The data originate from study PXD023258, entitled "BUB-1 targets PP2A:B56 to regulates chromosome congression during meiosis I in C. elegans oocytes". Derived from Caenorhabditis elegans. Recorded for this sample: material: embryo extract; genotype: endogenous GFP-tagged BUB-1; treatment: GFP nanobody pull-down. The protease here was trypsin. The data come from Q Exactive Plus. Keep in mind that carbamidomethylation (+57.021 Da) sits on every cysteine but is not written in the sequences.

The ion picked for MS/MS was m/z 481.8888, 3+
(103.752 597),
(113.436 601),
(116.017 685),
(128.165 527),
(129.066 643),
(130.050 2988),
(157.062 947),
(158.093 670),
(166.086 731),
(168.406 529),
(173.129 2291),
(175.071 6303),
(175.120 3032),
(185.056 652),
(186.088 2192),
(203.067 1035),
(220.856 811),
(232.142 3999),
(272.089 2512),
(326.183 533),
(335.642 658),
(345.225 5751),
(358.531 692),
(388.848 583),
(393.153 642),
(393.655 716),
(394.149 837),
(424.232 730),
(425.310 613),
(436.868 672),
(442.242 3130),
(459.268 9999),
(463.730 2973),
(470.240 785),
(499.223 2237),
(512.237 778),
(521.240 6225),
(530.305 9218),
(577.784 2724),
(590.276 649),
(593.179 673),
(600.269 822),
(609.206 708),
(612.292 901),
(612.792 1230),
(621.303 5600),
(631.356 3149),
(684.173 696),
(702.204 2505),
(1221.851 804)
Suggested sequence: DSSIDCLTANLGR and a sodium ion in place of a proton (+21.982 Da), position not fixed by the fragments
Posterior probability: 90%
From protein: Mitotic checkpoint serine/threonine-protein kinase bub-1 (bub-1, Q21776)
Organism: Caenorhabditis elegans
Neutral mass: 1442.645 Da
Fragment matches: y1-NH3 at 158.093 | a2 at 175.071 | y1 at 175.120 | b2-H2O at 185.056 | internal AN at 186.088 | b2 at 203.067 | y2 at 232.142 | b3-H2O at 272.089 | y3 at 345.225 | y4-NH3 at 442.242 | y4 at 459.268 | y9-H2O²⁺ at 512.237 | y9²⁺ at 521.240 | y5 at 530.305 | y10²⁺ at 577.784 | y11-H2O²⁺ at 612.292 | y11-NH3²⁺ at 612.792 | y11²⁺ at 621.303 | y6 at 631.356